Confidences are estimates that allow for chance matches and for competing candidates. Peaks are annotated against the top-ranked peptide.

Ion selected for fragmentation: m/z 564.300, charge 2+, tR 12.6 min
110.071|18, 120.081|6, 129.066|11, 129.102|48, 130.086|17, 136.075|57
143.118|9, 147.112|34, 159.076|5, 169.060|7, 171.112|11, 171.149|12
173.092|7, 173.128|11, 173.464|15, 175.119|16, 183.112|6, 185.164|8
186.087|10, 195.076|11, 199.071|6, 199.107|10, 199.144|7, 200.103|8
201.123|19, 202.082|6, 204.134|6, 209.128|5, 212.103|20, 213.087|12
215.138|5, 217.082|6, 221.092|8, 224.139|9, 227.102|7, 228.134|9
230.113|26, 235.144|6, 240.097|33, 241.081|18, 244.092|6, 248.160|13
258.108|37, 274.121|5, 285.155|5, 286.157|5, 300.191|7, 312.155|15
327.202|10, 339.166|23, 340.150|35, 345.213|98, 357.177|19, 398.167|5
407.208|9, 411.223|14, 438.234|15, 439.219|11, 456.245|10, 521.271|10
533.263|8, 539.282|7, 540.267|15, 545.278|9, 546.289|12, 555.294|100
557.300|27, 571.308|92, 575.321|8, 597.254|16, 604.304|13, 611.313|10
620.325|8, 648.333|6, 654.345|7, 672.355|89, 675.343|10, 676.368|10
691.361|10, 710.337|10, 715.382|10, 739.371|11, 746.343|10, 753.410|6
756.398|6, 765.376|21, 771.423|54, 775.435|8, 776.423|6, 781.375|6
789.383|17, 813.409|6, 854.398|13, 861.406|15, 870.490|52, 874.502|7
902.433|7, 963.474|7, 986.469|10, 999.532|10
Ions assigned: precursor-H2O++ (555.294), y3 (345.213), y5 (571.308), y6 (672.355), y7 (771.423), y8 (870.490), y1-H2O (129.102), b2 (258.108), b3-NH3 (340.150), y1 (147.112), b2-H2O (240.097), a2 (230.113), b3-H2O (339.166), b7-H2O (765.376), internal VT (201.123), b3 (357.177), b2-NH3 (241.081), y1-NH3 (130.086), b4-H2O (438.234), b5-NH3 (540.267), y2 (248.160), internal VV-CO (171.149), internal TP-CO (171.112), b4-NH3 (439.219), internal VT-CO (173.128), y3-H2O (327.202), b4 (456.245), internal TP (199.107), y9 (999.532), internal PE (227.102), b5-H2O (539.282), b6 (654.345), internal VV (199.144), internal VVT (300.191), b9-H2O (963.474), internal VT-H2O (183.112), y7-H2O (753.410), y5++ (286.157)
Putative IDs:
- QEVVTPEPTK | 99%
Calculated monoisotopic mass: 1126.5870 Da; Bonds covered: 9 of 9; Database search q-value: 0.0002; Observed mass: 1126.585 Da

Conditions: Proteins were digested with trypsin. The instrument in this experiment was Orbitrap Fusion; ions were fragmented by HCD.